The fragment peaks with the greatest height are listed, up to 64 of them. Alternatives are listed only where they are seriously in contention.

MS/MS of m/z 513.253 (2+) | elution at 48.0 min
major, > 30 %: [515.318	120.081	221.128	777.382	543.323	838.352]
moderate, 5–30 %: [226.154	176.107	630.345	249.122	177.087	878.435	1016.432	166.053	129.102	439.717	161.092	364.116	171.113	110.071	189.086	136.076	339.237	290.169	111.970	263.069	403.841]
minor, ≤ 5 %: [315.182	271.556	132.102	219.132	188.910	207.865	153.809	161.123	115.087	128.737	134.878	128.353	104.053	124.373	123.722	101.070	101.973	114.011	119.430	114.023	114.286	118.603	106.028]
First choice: FTM[+15.9949]DPKLSA
Conf.: near certain
Molecular formula: C45H72N10O15S | Source protein: Valine--tRNA ligase (VARS1, P26640) | Organism: Homo sapiens | Precursor neutral mass: 1024.491 Da
Marked peaks:
104.05	imm M
120.08	imm F
177.09	y2
221.13	a2
226.15	int(PK)
249.12	b2
263.07	int(M[+15.9949]D)
290.17	y3
339.24	int(PKL)
364.12	int(TM[+15.9949]D)
439.72	y8(2+)
515.32	y5
630.35	y6
777.38	y7
878.44	y8

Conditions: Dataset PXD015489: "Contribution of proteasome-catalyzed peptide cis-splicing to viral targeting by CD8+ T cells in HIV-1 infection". Sample origin: Homo sapiens. Sample details: strain: CD4.221 HLA-C*03:03 transfectant; material: B cell line cells; treatment: HIV-1 NL4-3 infection; extract: HLA class I-bound peptides (W6/32 immunoprecipitation). A protease was not used on the sample before the peptides were measured. The instrument in this experiment was Orbitrap Fusion Lumos.